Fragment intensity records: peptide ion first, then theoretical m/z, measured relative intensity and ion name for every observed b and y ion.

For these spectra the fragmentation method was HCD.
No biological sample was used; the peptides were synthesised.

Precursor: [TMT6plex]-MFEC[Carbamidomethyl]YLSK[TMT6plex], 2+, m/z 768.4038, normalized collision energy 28
361.211 100 b1
376.276 49 y1
463.308 72 y2
508.279 45 b2
576.392 38 y3
637.322 57 b3
739.455 31 y4
797.352 34 b4
899.486 48 y5
960.416 30 b5
1028.528 29 y6
1073.500 29 b6
1160.532 13 b7
1175.597 47 y7

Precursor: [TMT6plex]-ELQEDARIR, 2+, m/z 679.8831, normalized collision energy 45
175.119 85 y1
258.174 5 y4^2+
288.203 28 y2
444.238 3 y7^2+
444.304 30 y3
472.297 60 b2
500.780 3 y8^2+
515.341 46 y4
536.285 14 b7^2+
592.827 3 b8^2+
600.355 56 b3
630.368 5 y5
729.398 24 b4
844.425 100 b5
887.469 7 y7
915.462 20 b6

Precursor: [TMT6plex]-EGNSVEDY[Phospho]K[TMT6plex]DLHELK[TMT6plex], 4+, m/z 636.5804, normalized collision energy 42
359.213 20 b1
376.276 75 y1
378.234 43 y4^2+
416.234 12 b2
434.776 6 y5^2+
489.360 92 y2
530.277 42 b3
617.309 67 b4
618.402 100 y3
716.378 19 b5
755.461 18 y4
780.871 9 b9^2+
792.434 3 y8^2+
838.384 69 b10^2+
845.420 9 b6
868.545 6 y5
894.927 15 b11^2+
960.447 22 b7

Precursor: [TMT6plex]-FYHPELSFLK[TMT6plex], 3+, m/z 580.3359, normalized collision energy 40
339.184 36 b3^2+
376.276 70 y1
377.239 46 b1
387.710 7 b4^2+
452.232 65 b5^2+
489.360 57 y2
508.774 8 b6^2+
531.823 3 y7^2+
540.302 100 b2
552.290 7 b7^2+
625.824 1 b8^2+
636.428 36 y3
677.361 95 b3
723.460 64 y4
836.544 32 y5
903.456 3 b5
965.587 7 y6
1016.540 1 b6
1062.640 4 y7

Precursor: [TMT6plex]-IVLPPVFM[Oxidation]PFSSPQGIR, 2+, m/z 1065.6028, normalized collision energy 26
343.254 23 b1
442.323 47 b2
555.407 100 b3
570.336 2 y5
652.460 3 b4
657.368 2 y6
788.403 22 y14^2+
844.945 1 y15^2+
848.581 3 b6
988.521 7 y9
995.649 2 b7
1135.556 2 y10
1142.684 3 b8
1282.625 2 y11
1478.746 4 y13
1560.870 1 b12
1575.799 41 y14
1688.883 6 y15
1787.951 5 y16

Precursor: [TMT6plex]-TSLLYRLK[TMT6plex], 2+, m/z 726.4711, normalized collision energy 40
331.218 34 b1
376.276 100 y1
404.766 5 y4^2+
418.250 46 b2
461.308 4 y5^2+
482.295 21 b6^2+
489.360 48 y2
517.850 4 y6^2+
531.334 63 b3
561.366 5 y7^2+
644.418 61 b4
807.481 28 b5
963.582 17 b6
1034.692 15 y6
1076.667 9 b7
1121.724 36 y7

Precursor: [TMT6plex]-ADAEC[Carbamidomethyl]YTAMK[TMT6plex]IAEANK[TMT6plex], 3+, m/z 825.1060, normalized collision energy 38
301.207 31 b1
376.276 49 y1
416.234 100 b2
487.271 23 b3
490.319 34 y2
561.356 49 y3
616.314 37 b4
616.392 9 y7^2+
681.913 11 y8^2+
690.398 34 y4
717.431 11 y9^2+
761.435 66 y5
767.955 9 y10^2+
776.345 23 b5
800.399 57 b10^2+
849.487 6 y11^2+
856.941 23 b11^2+
874.520 37 y6
892.460 14 b12^2+
929.502 11 y12^2+
939.408 11 b6
956.981 20 b13^2+
992.500 6 b14^2+
1029.542 14 y14^2+
1040.456 14 b7
1049.521 6 b15^2+
1087.055 6 y15^2+
1111.493 14 b8
1231.777 6 y7
1242.533 11 b9
1362.818 3 y8